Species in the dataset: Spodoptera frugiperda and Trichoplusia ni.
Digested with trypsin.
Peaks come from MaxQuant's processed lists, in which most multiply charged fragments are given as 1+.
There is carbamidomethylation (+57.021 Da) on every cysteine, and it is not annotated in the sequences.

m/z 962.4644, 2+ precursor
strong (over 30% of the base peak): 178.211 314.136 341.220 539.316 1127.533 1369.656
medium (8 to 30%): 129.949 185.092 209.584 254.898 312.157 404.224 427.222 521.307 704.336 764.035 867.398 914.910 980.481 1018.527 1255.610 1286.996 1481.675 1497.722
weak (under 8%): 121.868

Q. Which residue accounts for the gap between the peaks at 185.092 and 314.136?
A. A gap of 129.044 fits glutamate (E), residue mass 129.043.

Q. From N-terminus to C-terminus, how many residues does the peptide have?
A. Residue count: 16.

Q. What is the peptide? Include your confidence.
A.
#1 SPELQNQFLYNADTQR [99%]

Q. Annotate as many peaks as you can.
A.
ion	m/z
b(2)	185.092
b(3)	314.136
y(3)	404.224
b(4)	427.222
y(6)	704.336
y(7)	867.398
y(8)	980.481
y(9)	1127.533
y(10)	1255.610
y(11)	1369.656
y(12)	1497.722

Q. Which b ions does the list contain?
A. b2, b3 and b4.

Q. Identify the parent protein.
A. Arfaptin-2 (LOC113499609, A0A7E5W6S2, Trichoplusia ni), residues 153 to 168.